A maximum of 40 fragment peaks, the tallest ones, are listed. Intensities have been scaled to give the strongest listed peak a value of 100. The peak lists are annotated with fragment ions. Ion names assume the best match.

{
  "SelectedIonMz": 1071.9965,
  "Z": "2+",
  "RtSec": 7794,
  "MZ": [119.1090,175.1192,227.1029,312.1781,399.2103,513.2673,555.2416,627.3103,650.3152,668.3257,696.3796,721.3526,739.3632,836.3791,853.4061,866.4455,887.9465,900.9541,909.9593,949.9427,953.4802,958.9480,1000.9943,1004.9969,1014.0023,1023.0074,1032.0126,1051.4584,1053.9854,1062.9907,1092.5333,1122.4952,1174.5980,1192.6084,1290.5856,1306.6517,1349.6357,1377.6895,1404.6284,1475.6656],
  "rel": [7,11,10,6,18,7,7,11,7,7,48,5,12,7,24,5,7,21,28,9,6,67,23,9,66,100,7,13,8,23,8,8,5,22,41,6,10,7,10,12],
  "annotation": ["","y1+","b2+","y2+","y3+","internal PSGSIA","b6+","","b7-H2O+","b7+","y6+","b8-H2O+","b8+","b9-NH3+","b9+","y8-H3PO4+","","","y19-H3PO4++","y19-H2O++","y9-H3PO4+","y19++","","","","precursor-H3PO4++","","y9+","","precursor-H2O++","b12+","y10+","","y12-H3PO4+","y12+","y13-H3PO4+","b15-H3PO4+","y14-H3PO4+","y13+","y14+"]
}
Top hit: PEPSGSIANPAASTS[Phospho]PSLSHR
ID confidence: probable, 95%
Theoretical neutral mass: 2141.9743 Da | Explained intensity: 77% | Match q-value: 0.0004 | Measured neutral mass: 2141.978 Da | Peptide ends: one end was not made by the enzyme

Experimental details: The sample under study is from Homo sapiens. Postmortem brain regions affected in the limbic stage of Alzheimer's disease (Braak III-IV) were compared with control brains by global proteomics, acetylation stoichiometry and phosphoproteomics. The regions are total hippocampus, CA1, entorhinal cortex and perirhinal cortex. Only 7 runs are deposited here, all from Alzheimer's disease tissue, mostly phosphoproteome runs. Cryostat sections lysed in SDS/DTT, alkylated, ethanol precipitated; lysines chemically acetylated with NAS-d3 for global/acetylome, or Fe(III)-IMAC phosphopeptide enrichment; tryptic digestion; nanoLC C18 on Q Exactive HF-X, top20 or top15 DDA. The sample: material: brain tissue, entorhinal cortex; clinical group: Alzheimer's disease (Braak stage III-IV); extract: Fe(III)-IMAC phosphopeptide enrichment. Digest: trypsin. Fragmentation: HCD.